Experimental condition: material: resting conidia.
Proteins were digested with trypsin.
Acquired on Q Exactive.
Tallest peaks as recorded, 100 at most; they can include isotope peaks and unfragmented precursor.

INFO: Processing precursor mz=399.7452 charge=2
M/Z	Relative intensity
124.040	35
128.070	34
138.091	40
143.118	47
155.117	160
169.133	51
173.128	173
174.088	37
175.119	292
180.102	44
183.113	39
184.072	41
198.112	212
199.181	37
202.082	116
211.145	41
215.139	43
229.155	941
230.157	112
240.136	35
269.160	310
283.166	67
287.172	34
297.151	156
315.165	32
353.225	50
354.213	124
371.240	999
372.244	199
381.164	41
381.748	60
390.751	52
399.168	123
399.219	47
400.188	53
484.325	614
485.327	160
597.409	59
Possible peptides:
1. GGSIIPVR - high, 98%
Formula: C35H63N11O10
Share of listed intensity explained: 48%
Cleavages seen: 4 of 7
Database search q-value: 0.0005
Source protein: Probable alpha/beta-glucosidase agdC (agdC, Q4WRH9)
Protein positions: 759-766
Residues the ladder does not order: G1-S3, P6-V7
Peak identities:
174.088  a3
175.119  y1
184.072  b3-H2O
202.082  b3
211.145  internal-IP
287.172  a4
315.165  b4
354.213  y3-NH3
371.240  y3
372.244  y3 iso1
484.325  y4
485.327  y4 iso1
597.409  y5